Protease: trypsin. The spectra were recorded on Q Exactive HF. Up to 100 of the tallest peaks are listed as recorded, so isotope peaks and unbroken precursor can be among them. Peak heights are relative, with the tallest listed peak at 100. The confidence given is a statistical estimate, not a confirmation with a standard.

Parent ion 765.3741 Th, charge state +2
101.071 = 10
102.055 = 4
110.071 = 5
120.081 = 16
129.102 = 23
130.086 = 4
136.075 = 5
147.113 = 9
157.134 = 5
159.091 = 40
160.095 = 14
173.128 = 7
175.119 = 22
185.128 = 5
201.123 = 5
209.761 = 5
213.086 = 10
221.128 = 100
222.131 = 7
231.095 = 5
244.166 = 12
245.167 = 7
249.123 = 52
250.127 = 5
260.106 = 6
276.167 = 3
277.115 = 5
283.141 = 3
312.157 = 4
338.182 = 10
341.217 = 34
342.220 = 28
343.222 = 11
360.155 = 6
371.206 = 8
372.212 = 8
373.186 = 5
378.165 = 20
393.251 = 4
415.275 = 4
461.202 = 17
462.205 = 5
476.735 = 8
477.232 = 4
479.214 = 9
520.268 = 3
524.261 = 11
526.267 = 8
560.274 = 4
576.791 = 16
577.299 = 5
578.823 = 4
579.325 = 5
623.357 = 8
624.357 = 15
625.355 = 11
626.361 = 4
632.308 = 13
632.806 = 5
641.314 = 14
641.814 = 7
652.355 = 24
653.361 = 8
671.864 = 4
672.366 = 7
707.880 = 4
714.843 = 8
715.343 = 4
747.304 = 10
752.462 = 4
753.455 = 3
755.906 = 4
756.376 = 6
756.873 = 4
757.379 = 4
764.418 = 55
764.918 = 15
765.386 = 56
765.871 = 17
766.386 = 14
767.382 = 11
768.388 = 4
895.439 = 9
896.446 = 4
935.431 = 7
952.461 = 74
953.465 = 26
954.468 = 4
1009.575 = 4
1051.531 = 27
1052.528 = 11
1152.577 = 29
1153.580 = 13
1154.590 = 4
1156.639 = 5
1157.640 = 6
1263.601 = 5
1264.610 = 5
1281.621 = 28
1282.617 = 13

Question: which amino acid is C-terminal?
Arginine [R].

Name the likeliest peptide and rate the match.
TFETVGQDKWYR
P(correct): 99%

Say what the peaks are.
imm(Q) at 101.071; imm(E) at 102.055; imm(F) at 120.081; imm(Y) at 136.075; imm(W) at 159.091; int. TV-CO at 173.128; y1 at 175.119; int. TV at 201.123; a2 at 221.128; a2+i at 222.131; b2 at 249.123; b2+i at 250.127; y2 at 338.182; b3-H2O at 360.155; b3 at 378.165; b4-H2O at 461.202; b4-H2O+i at 462.205; y7^2 at 476.735; int. FETV at 477.232; b4 at 479.214; y3 at 524.261; y8^2 at 526.267; b5-H2O at 560.274; y9^2 at 576.791; y10-H2O^2 at 632.308; y10-H2O^2+i at 632.806; y10^2 at 641.314; y10^2+i at 641.814; y4 at 652.355; y4+i at 653.361; y11^2 at 714.843; y11^2+i at 715.343; y6 at 895.439; y6+i at 896.446; y7-NH3 at 935.431; y7 at 952.461; y7+i at 953.465; y7+2i at 954.468; y8 at 1051.531; y8+i at 1052.528; y9 at 1152.577; y9+i at 1153.580; y9+2i at 1154.590; y10-H2O at 1263.601; y10-H2O+i at 1264.610; y10 at 1281.621; y10+i at 1282.617

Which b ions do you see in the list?
b2, b3 and b4.

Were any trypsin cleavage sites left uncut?
Missed cleavage count: 1; located after K9.

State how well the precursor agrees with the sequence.
The calculated value is m/z 765.3728, and the resulting error is +1.7 ppm.

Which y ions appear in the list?
y1, y2, y3, y4, y6, y7, y8, y9, y10 and y11.